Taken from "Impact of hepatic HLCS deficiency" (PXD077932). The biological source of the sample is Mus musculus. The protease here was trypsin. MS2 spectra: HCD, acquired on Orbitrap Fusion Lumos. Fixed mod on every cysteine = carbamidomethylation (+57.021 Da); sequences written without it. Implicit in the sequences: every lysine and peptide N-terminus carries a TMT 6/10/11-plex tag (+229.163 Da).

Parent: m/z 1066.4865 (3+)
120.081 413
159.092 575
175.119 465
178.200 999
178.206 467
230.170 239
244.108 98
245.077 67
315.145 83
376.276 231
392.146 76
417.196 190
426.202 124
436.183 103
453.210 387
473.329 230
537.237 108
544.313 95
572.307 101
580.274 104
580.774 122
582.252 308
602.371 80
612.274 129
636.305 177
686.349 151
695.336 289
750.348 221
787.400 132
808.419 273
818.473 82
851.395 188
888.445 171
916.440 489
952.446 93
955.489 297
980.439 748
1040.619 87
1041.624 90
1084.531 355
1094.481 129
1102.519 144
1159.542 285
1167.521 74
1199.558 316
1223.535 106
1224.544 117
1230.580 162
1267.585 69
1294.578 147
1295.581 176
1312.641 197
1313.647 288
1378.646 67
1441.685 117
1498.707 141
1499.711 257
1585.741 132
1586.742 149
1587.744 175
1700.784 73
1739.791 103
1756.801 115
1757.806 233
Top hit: M(ox)CVNTEWGAFGNSGELDEFLLEYDR (confidence 99%)
Modifications: oxidation on M1
Monoisotopic mass: 3196.4321 Da
Mass error: +1.8 ppm
Matched intensity: 71%
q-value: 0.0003
Protein: Hexokinase-4 (Gck, P52792)
Taxon: Mus musculus
Measured neutral mass: 3196.438 Da
Order not fixed by the main ion series: M1-C2, W7-G8, G11-N12, Y23-D24
Fragment matches: 175.119 -> y1; 453.210 -> y3; 582.252 -> y4; 695.336 -> y5; 808.419 -> y6; 955.489 -> y7; 1084.531 -> y8; 1199.558 -> y9; 1312.641 -> y10; 1441.685 -> y11; 1498.707 -> y12; 1585.741 -> y13; 1756.801 -> y15; 952.446 -> y16^2; 1224.544 -> y21^2; 537.237 -> b2; 636.305 -> b3; 750.348 -> b4; 851.395 -> b5; 980.439 -> b6; 1223.535 -> b8; 1294.578 -> b9; 436.183 -> y3-NH3; 1739.791 -> y15-NH3; 572.307 -> b3-CH4SO; 686.349 -> b4-CH4SO; 787.400 -> b5-CH4SO; 916.440 -> b6-CH4SO; 1102.519 -> b7-CH4SO; 1159.542 -> b8-CH4SO; 1230.580 -> b9-CH4SO; 244.108 -> int WG; 245.077 -> int DE; 315.145 -> int WGA; 392.146 -> int DEF; 120.081 -> immonium F; 159.092 -> immonium W; 230.170 -> tag ion; 1295.581 -> b9 isotope; 1313.647 -> y10 isotope; 1586.742 -> y13 isotope; 1587.744 -> y13 2nd isotope; 1757.806 -> y15 isotope